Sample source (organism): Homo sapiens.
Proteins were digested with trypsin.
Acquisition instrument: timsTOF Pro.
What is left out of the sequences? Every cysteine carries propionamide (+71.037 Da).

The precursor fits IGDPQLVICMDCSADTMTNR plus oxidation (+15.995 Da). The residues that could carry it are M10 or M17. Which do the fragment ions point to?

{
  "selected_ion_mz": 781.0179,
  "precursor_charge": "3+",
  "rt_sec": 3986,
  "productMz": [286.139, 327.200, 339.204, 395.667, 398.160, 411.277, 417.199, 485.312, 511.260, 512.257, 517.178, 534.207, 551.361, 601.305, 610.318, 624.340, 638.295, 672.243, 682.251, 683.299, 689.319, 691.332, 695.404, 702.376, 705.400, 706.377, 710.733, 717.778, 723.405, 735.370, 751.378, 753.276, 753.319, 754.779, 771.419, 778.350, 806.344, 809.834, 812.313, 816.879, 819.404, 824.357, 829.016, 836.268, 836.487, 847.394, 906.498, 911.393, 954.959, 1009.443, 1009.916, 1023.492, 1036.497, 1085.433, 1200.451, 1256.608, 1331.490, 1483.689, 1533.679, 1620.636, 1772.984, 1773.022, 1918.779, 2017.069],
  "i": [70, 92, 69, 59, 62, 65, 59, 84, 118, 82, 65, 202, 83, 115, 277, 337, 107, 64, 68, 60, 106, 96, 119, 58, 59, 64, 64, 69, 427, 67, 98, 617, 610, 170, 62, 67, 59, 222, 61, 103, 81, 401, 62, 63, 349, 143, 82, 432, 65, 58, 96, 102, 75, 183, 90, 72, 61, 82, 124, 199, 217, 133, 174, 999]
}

The assignment to M17 agrees with y6 at 753.319, y7 at 824.357 and y8 at 911.393, while the assignment to M10 does not. Answer: M17 (IGDPQLVICMDCSADTM(ox)TNR).

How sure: confident
Peak assignments: b3 = 286.139 | internal-PQL = 339.204 | b5 = 511.260 | y9-H2O++ = 534.207 | b6 = 624.340 | y5 = 638.295 | y6-CH4SO = 689.319 | a7 = 695.404 | b7-H2O = 705.400 | b7-NH3 = 706.377 | b7 = 723.405 | y12++ = 753.276 | y6 = 753.319 | y7-H2O = 806.344 | y13++ = 809.834 | y7 = 824.357 | b8 = 836.487 | y8-CH4SO = 847.394 | y8 = 911.393 | y9 = 1085.433 | y10 = 1200.451 | b11 = 1256.608 | y11 = 1331.490